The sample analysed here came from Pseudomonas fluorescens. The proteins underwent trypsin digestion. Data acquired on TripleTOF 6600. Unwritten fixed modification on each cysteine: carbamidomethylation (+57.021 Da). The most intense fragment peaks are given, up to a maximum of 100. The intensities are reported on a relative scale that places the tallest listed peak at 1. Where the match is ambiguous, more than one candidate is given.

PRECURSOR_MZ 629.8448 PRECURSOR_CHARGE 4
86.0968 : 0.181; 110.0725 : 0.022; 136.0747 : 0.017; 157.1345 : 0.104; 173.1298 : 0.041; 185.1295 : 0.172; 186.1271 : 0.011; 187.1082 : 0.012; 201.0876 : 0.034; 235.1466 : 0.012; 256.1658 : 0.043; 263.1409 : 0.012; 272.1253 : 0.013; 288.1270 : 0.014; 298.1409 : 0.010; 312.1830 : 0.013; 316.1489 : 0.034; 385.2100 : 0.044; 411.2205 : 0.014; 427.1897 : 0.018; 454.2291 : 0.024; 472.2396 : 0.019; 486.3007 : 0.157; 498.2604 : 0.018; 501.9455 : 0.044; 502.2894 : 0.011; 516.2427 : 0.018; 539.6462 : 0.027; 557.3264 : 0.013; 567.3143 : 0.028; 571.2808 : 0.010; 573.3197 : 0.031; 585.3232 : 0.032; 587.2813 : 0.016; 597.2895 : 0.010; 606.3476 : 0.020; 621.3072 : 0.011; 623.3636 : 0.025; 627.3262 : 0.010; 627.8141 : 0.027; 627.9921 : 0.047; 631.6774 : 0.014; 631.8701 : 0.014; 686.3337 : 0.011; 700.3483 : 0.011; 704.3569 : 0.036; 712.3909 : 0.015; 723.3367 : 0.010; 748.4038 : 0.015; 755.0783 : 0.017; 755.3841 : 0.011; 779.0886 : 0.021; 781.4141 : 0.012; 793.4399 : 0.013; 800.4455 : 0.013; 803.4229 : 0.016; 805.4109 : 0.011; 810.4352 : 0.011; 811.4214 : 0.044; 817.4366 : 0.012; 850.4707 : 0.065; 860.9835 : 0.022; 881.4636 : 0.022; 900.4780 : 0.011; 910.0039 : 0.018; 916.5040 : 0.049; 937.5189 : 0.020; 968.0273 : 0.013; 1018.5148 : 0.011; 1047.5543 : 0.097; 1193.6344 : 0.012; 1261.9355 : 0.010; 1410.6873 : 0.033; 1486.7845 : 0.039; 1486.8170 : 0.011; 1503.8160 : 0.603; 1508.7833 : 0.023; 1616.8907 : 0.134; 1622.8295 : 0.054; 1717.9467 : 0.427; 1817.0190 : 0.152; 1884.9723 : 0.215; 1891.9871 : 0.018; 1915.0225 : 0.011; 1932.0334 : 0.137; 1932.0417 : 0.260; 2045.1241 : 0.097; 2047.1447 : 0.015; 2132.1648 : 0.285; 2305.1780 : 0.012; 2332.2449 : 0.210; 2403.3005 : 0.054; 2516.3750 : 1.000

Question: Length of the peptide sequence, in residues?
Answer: 25 residues in total.

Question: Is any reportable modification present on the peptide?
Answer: Nope.

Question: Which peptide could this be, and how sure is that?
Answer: LAAESIDVTLPGRGQASGGLHPITR, probability 99%

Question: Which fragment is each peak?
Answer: 486.3007 [y4]; 623.3636 [y5]; 312.1830 [y5++]; 937.5189 [y9]; 1193.6344 [y12]; 1503.8160 [y15]; 501.9455 [y15+++]; 1616.8907 [y16]; 539.6462 [y16+++]; 1717.9467 [y17]; 573.3197 [y17+++]; 1817.0190 [y18]; 606.3476 [y18+++]; 1932.0417 [y19]; 2045.1241 [y20]; 2132.1648 [y21]; 2332.2449 [y23]; 2403.3005 [y24]; 185.1295 [b2]; 256.1658 [b3]; 385.2100 [b4]; 472.2396 [b5]; 585.3232 [b6]; 700.3483 [b7]; 900.4780 [b9]; 1508.7833 [b15]; 781.4141 [b24+++]; 186.1271 [y3-H2O++]; 235.1466 [y4-NH3++]; 1486.7845 [y15-NH3]; 800.4455 [y16-NH3++]; 850.4707 [y17-H2O++]; 1915.0225 [y19-NH3]; 454.2291 [b5-H2O]; 567.3143 [b6-H2O]; 157.1345 [a2]; 557.3264 [a6]; 2516.3750 [precursor]; 201.0876 [AE internal]; 272.1253 [AAE internal]; 298.1409 [SID-H2O internal]; 316.1489 [SID internal]; 86.0968 [imm. L/I]; 110.0725 [imm. H]
Another precursor seems to contribute: NVMLVDDSIVR/2 at m/z 630.83, with 704.3569 [y6]; 803.4229 [y7]; 916.5040 [y8]; 1047.5543 [y9]